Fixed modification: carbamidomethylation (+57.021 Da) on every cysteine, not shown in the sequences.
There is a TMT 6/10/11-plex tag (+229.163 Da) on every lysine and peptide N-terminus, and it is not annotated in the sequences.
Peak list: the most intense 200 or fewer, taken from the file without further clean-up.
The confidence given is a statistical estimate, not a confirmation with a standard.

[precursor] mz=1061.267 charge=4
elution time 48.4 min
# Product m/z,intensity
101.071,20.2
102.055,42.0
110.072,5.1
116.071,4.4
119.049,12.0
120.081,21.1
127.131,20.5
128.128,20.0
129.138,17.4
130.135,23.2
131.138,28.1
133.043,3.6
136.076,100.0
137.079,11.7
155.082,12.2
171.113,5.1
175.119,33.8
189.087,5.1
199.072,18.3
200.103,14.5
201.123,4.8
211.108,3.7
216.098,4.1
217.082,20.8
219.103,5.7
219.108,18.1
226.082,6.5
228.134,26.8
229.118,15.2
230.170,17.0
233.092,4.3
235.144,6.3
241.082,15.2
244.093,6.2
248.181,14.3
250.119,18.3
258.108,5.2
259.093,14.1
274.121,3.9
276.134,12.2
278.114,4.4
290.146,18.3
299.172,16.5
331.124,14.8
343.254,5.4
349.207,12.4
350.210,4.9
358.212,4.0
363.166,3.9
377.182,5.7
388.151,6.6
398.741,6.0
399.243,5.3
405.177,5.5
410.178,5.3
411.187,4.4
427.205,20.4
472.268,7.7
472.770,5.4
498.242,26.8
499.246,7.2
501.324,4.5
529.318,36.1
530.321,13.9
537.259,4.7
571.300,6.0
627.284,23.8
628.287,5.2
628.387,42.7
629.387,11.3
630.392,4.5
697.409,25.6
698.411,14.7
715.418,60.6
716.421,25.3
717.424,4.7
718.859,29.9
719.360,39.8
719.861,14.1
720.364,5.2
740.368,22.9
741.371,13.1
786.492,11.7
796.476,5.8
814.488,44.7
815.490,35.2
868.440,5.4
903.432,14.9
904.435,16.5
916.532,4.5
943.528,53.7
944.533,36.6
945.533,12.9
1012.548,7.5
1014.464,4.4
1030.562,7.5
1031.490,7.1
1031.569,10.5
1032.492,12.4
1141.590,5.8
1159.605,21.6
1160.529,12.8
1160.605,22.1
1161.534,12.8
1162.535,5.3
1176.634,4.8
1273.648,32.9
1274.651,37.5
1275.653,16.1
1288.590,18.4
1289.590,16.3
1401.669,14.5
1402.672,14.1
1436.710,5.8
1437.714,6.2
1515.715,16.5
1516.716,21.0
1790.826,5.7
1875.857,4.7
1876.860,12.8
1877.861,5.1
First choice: LGEVSVESENYVQAVEEFQSCLNLQEQYLEAHDR (high)
Modifications: only the fixed ones; Molecular formula: C180[13C]4H282N47[15N]O65S; Calculated monoisotopic mass: 4241.0062 Da; Explained intensity: 84%; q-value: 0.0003; From protein: Nuclear autoantigenic sperm protein (NASP, P49321); Location: 548-581; Species: Homo sapiens
Peak identities: y1 175.12; y2 290.15; y3 427.21; y4 498.24; y5 627.28; y6 740.37; y7 903.43; y8 1031.49; y9 1160.53; y10 1288.59; y11 1401.67; y12 1515.72; y15 1875.86; b1 343.25; b3 529.32; b4 628.39; b5 715.42; b6 814.49; b7 943.53; b8 1030.56; b9 1159.61; b10 1273.65; b11 1436.71; y3-17 410.18; y8-17 1014.46; b5-18 697.41; b6-18 796.48; b8-18 1012.55; b9-18 1141.59; a3 501.32; a6 786.49; AV internal 171.11; ES-28 internal 189.09; ES-18 internal 199.07; QA internal 200.10; EV-28 internal 201.12; EV-18 internal 211.11; QS internal 216.10; ES internal 217.08; EN-18 internal 226.08; VQ internal 228.13; EV internal 229.12; EE-18 internal 241.08; EN internal 244.09; NY-28 internal 250.12; QE internal 258.11; EE internal 259.09; CL internal 274.12; FQ internal 276.13; NY internal 278.11; VQA internal 299.17; SEN internal 331.12; FQS internal 363.17; NYV internal 377.18; EFQ internal 405.18; immonium Q 101.07; immonium E 102.06; immonium H 110.07; immonium F 120.08; immonium C(cam) 133.04; immonium Y 136.08; tag ion 230.17; reporter ion 127.13; reporter ion 128.13; reporter ion 129.14; reporter ion 130.14; reporter ion 131.14; immonium Y 13C 137.08; y4 13C 499.25; b3 13C 530.32; y5 13C 628.29; b4 13C 629.39; b4 13C2 630.39; b5-18 13C 698.41; b5 13C 716.42; b5 13C2 717.42; y6 13C 741.37; b6 13C 815.49; y7 13C 904.44; b7 13C 944.53; b7 13C2 945.53; b9 13C 1160.61; y9 13C 1161.53; y9 13C2 1162.54; b10 13C 1274.65; b10 13C2 1275.65; y10 13C 1289.59; y11 13C 1402.67; b11 13C 1437.71; y12 13C 1516.72

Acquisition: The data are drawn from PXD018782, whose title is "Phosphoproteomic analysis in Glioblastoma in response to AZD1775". Sample organism: Homo sapiens. The proteins underwent trypsin digestion. Fragmentation used: HCD.